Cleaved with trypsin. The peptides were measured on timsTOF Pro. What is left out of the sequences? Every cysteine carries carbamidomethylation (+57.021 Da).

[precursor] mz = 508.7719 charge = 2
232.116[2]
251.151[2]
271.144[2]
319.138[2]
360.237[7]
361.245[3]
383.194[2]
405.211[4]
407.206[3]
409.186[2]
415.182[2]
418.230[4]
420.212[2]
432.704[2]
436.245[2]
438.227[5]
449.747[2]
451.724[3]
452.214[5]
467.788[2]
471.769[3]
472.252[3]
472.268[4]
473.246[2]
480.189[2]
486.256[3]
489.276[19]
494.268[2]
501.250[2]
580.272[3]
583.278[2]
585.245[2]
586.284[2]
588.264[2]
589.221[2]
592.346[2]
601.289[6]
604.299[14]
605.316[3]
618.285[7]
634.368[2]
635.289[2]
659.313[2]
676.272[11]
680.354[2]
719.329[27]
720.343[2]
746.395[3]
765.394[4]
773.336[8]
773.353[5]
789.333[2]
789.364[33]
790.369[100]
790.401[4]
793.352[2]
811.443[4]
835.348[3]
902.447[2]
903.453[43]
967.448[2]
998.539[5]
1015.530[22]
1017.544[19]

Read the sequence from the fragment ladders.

Neutral precursor mass: 1015.529 Da, from m/z 508.7719 at charge 2+.

y ions in order from the C-terminus, measured from water plus a proton (19.018):
y(n) 360.237: +341.219 = residues left unassigned
y(n) 489.276: +129.039 = E
y(n) 604.299: +115.023 = D
y(n) 719.329: +115.030 = D
y(n) 790.369: +71.040 = A
y(n) 903.453: +113.084 = L/I
Whole peptide (MH+) minus the last y ion: 113.08 = L/I

Putting the steps together: LLADDE{341.219}. This is not a full sequence. Any L could be I.

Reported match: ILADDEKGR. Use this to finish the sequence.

341.219: KGR, 341.218 by calculation
Its calculated mass is 1015.530 Da, and the precursor gives 1015.529.

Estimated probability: 0.99
Peak annotations: 360.237 is y(3); 489.276 is y(4); 604.299 is y(5); 719.329 is y(6); 790.369 is y(7); 903.453 is y(8); 472.252 is y(4)-NH3; 773.336 is y(7)-NH3; 415.182 is internal-LADD